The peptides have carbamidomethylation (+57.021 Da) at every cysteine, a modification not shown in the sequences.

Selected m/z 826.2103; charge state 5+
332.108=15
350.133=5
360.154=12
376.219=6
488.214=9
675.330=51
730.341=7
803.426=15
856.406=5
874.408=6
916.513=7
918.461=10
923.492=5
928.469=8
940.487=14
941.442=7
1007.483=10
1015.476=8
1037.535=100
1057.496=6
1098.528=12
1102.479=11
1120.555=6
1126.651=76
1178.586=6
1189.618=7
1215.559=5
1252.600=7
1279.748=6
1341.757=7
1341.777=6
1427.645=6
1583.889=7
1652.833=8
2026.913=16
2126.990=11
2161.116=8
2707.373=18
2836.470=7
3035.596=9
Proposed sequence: SDESPFDQWTVKPSPEHDSFQVIESKPLLKPSDTAGK (very likely)
PTMs: none; Mass error: -0.5 ppm; Matched intensity: 43%; Backbone bonds with an ion: 10 of 36; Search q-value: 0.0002; Precursor neutral mass: 4126.015 Da; Order not fixed by the main ion series: S1-E3, S4-W9, T10-K12, P13-V22, I23-E24, S25-K26, P27-L28, P31-D33, T34-K37
Assignments:
376.22  y4
675.33  y7
803.43  y8
916.51  y9
1126.65  y11
1341.78  y13
1583.89  y15
2707.37  y25
3035.60  y28
332.11  b3
350.13  internal DSF
360.15  internal PFD
488.21  internal PFDQ

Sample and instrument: In terms of species, the sample is from Schistosoma mansoni. Recorded for this sample: material: male head; time: adult, 45 days after mouse infection; sex: male. The sample was digested using trypsin.